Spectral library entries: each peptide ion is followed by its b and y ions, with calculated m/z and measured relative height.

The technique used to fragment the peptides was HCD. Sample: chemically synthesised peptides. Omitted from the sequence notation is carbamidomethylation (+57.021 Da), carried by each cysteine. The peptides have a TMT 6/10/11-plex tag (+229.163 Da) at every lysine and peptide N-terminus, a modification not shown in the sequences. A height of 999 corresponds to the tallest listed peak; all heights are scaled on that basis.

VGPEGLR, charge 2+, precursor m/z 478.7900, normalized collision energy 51
    175.119 / 999 y1
    288.203 / 60 y2
    329.239 / 360 b1
    345.224 / 340 y3
    386.260 / 899 b2
    483.313 / 30 b3
    571.320 / 30 y5
    612.355 / 240 b4
    628.341 / 100 y6
    669.377 / 120 b5

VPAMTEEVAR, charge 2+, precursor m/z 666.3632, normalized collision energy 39
    175.119 / 290 y1
    246.156 / 50 y2
    329.239 / 889 b1
    345.224 / 170 y3
    426.291 / 20 b2
    474.267 / 140 y4
    497.328 / 60 b3
    502.247 / 30 y9++
    603.310 / 30 y5
    628.369 / 80 b4
    704.357 / 60 y6
    729.417 / 40 b5
    835.398 / 60 y7
    858.459 / 70 b6
    906.435 / 60 y8
    987.502 / 110 b7
    1003.488 / 999 y9
    1086.570 / 30 b8
    1157.607 / 30 b9

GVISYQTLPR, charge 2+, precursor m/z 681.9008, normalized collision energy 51
    175.119 / 460 y1
    272.172 / 400 y2
    287.192 / 829 b1
    385.256 / 120 y3
    386.260 / 999 b2
    486.303 / 40 y4
    499.344 / 609 b3
    586.376 / 949 b4
    749.440 / 150 b5
    877.498 / 90 b6

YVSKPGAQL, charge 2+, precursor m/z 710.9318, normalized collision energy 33
    260.160 / 50 y2
    388.219 / 20 y4
    393.234 / 599 b1
    468.800 / 869 b4++
    485.272 / 649 y5
    492.302 / 420 b2
    517.326 / 60 b5++
    545.837 / 170 b6++
    579.334 / 150 b3
    581.355 / 639 b7++
    645.385 / 999 b8++
    842.530 / 110 y6
    929.562 / 300 y7
    936.592 / 260 b4
    1028.630 / 280 y8
    1161.703 / 40 b7

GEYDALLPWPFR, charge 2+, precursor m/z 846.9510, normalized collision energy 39
    175.119 / 490 y1
    287.192 / 140 b1
    322.187 / 30 y2
    416.234 / 310 b2
    419.240 / 260 y3
    579.298 / 120 b3
    605.319 / 60 y4
    694.325 / 989 b4
    702.372 / 450 y5
    765.362 / 809 b5
    815.456 / 160 y6
    878.446 / 999 b6
    928.540 / 90 y7
    991.530 / 719 b7
    999.577 / 799 y8
    1088.583 / 60 b8
    1114.604 / 110 y9
    1274.662 / 50 b9
    1277.668 / 160 y10
    1406.710 / 70 y11
    1518.783 / 60 b11

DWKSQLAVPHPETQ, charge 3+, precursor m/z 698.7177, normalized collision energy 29
    147.076 / 40 y1
    248.124 / 200 y2
    345.197 / 50 b1
    377.167 / 10 y3
    444.771 / 20 b3++
    474.219 / 400 y4
    488.287 / 10 b4++
    552.316 / 90 b5++
    608.858 / 150 b6++
    611.278 / 10 y5
    644.377 / 599 b7++
    693.911 / 999 b8++
    708.331 / 90 y6
    742.437 / 50 b9++
    810.967 / 310 b10++
    875.478 / 10 y13++
    1287.746 / 20 b7
    1386.815 / 50 b8

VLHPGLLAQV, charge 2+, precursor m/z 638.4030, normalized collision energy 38
    246.145 / 50 y2
    317.182 / 20 y3
    329.239 / 100 b1
    367.232 / 999 b5++
    423.774 / 999 b6++
    442.323 / 300 b2
    480.316 / 390 b7++
    515.834 / 190 b8++
    579.382 / 629 b3
    579.863 / 50 b9++
    697.424 / 30 y7
    733.456 / 30 b5
    846.540 / 50 b6
    959.624 / 30 b7
    1030.661 / 20 b8

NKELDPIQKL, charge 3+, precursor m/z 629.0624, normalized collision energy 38
    344.213 / 20 b1
    351.239 / 10 b2++
    414.281 / 10 y5++
    415.760 / 100 b3++
    471.795 / 10 y6++
    472.302 / 60 b4++
    489.360 / 60 y2
    529.816 / 999 b5++
    578.342 / 40 b6++
    617.418 / 90 y3
    634.884 / 40 b7++
    698.914 / 20 b8++
    730.502 / 20 y4
    827.555 / 330 y5
    830.514 / 10 b3
    942.582 / 20 y6
    943.598 / 10 b4
    1058.625 / 50 b5

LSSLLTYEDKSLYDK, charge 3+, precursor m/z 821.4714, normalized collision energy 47
    343.254 / 599 b1
    376.276 / 999 y1
    430.286 / 440 b2
    491.303 / 200 y2
    517.318 / 719 b3
    606.374 / 60 y6++
    630.402 / 460 b4
    654.366 / 160 y3
    663.887 / 10 y7++
    743.486 / 220 b5
    767.450 / 60 y4
    809.940 / 10 y9++
    844.534 / 110 b6
    854.482 / 100 y5
    1007.597 / 30 b7
    1136.640 / 20 b8
    1251.667 / 50 b9

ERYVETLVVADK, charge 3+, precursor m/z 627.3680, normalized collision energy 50
    258.161 / 519 b2++
    339.692 / 120 b3++
    359.213 / 210 b1
    376.276 / 999 y1
    389.226 / 120 b4++
    453.748 / 539 b5++
    491.303 / 320 y2
    504.272 / 260 b6++
    515.314 / 230 b2
    560.814 / 80 b7++
    562.340 / 519 y3
    610.348 / 20 b8++
    678.377 / 70 b3
    777.446 / 100 b4
    906.488 / 370 b5
    1007.536 / 200 b6
    1120.620 / 90 b7

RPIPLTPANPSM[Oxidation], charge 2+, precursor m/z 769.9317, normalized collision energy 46
    166.053 / 659 y1
    253.085 / 999 y2
    350.138 / 500 y3
    386.271 / 689 b1
    454.300 / 180 b6++
    464.181 / 20 y4
    483.324 / 110 b2
    502.826 / 180 b7++
    538.345 / 140 b8++
    595.366 / 70 b9++
    596.408 / 190 b3
    693.461 / 70 b4
    806.545 / 150 b5
    907.593 / 200 b6
    1004.645 / 70 b7
    1075.682 / 80 b8
    1189.725 / 170 b9

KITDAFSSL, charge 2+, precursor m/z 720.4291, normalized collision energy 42
    132.102 / 50 y1
    219.134 / 70 y2
    458.797 / 999 b4++
    494.316 / 240 b5++
    567.850 / 100 b6++
    587.428 / 60 b1
    611.366 / 40 b7++
    700.512 / 20 b2
    916.587 / 100 b4
    987.624 / 30 b5

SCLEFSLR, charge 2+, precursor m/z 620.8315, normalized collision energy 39
    175.119 / 999 y1
    288.203 / 100 y2
    317.202 / 160 b1
    375.235 / 60 y3
    477.233 / 260 b2
    522.303 / 280 y4
    590.317 / 200 b3
    651.346 / 50 y5
    719.360 / 440 b4
    764.430 / 40 y6
    866.428 / 140 b5
    924.461 / 70 y7
    953.460 / 150 b6
    1066.544 / 50 b7

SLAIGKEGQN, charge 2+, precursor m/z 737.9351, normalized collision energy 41
    133.061 / 20 y1
    317.202 / 699 b1
    430.286 / 579 b2
    501.323 / 999 b3
    514.847 / 130 b6++
    579.368 / 190 b7++
    607.879 / 100 b8++
    614.407 / 330 b4
    671.429 / 140 b5
    671.908 / 120 b9++
    804.441 / 50 y5
    861.463 / 220 y6
    974.547 / 80 y7
    1045.584 / 80 y8
    1158.668 / 40 y9